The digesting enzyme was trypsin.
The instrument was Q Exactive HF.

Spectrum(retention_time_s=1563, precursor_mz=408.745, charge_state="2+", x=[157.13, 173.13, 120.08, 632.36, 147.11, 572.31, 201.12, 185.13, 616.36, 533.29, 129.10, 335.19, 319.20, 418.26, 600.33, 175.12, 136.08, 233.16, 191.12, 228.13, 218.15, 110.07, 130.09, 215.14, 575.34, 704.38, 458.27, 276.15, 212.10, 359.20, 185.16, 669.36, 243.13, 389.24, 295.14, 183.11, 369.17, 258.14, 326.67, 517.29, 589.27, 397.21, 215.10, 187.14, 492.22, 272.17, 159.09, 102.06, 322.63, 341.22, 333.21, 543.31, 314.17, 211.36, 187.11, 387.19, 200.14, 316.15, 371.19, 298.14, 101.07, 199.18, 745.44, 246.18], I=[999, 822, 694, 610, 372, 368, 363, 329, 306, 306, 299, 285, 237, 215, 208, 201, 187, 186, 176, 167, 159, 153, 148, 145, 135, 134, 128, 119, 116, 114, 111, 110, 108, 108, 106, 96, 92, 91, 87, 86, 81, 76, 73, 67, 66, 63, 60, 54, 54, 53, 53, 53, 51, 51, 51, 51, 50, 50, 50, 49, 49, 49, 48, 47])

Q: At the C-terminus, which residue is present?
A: Lysine (K).

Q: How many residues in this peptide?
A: The peptide is 8 residues long.

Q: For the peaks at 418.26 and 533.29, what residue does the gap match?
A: For a gap of 115.03, the match is aspartate (D), with residue mass 115.03.

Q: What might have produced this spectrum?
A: ALVDVTAK, 0.99

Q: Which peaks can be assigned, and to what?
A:
  147.11 y1
  218.15 y2
  319.20 y3
  418.26 y4
  533.29 y5
  632.36 y6
  745.44 y7
  185.13 b2
  129.10 y1-H2O
  130.09 y1-NH3
  200.14 y2-H2O
  201.12 y2-NH3
  258.14 y5-H2O²⁺
  157.13 a2
  298.14 internal DVT-H2O
  314.17 internal VDV
  316.15 internal DVT
  387.19 internal DVTA

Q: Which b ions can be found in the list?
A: b2.

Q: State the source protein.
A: Probable glutamine--tRNA ligase (LOC116306845, A0A6P8J047, Actinia tenebrosa), residues 757 to 764.